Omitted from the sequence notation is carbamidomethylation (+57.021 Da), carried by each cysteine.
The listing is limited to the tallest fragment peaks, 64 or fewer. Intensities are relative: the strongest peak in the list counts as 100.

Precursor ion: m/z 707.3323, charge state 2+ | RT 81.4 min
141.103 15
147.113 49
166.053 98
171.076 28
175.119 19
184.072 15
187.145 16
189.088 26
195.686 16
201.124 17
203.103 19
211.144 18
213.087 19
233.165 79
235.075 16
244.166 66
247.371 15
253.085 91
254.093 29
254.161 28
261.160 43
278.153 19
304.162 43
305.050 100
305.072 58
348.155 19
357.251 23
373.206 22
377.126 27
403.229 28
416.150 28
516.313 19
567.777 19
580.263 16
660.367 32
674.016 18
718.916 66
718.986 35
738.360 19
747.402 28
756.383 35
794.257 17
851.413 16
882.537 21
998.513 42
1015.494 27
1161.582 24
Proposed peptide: FIMIHNLEYSM(+15.99)
Confidence: confident, 99%
Runners-up: none
Mods: oxidation on M11
Molecular formula: C64H96N14O18S2
Error: +2.3 ppm
Share of listed intensity explained: 32%
Backbone bonds with an ion: 5 of 10
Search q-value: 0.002
Protein match: Cathepsin S (Ctss, O70370)
Organism: Mus musculus
Precursor neutral mass: 1412.650 Da
Specificity: one end was not made by the enzyme
Assignments:
y1: 166.053
y2-CH4SO: 189.088
a2: 233.165
y2-H2O: 235.075
y2: 253.085
b2: 261.160
y3: 416.150
b6: 756.383
b8: 998.513
b9: 1161.582

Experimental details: Sample: Mus musculus. Sample conditions: material: cerebrospinal fluid. enzyme=trypsin. Measured on Q Exactive HF (HCD).